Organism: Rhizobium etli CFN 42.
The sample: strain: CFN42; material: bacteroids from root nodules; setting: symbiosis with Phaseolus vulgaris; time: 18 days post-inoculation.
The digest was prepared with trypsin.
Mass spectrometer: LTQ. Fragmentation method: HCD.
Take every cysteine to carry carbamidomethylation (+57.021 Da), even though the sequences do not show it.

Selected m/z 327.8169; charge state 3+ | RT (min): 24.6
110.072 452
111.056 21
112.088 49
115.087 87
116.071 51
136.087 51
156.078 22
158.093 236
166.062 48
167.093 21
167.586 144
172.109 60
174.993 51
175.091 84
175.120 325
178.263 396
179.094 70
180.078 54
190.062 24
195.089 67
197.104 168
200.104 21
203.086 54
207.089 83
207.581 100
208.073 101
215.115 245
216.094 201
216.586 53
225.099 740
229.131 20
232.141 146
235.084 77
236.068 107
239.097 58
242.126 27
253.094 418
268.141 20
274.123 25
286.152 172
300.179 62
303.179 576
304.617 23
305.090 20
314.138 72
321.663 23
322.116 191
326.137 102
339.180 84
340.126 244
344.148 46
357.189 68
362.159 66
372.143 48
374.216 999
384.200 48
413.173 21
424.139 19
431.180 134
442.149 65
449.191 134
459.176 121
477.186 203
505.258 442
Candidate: DHSHMAAGR
Confidence: 0.99
Modifications: none; Formula: C38H60N16O13S; Matched intensity: 70%; Bond coverage: 7 of 8; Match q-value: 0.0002; Protein's organism: Rhizobium etli; Neutral mass: 980.429 Da
Fragment matches:
immonium H 110.072
immonium R-NH3 112.088
y1-NH3 158.093
internal MA-CO 175.091
y1 175.120
internal AAG 200.104
internal MA 203.086
y2-NH3 215.115
a2 225.099
y2 232.141
b2-H2O 235.084
b4²⁺ 239.097
b2 253.094
internal MAA 274.123
y3-NH3 286.152
y3 303.179
b5²⁺ 304.617
y6²⁺ 321.663
b3-H2O 322.116
b3 340.126
internal HSH-H2O 344.148
y4-NH3 357.189
internal HSH 362.159
y4 374.216
a4 449.191
b4-H2O 459.176
b4 477.186
y5 505.258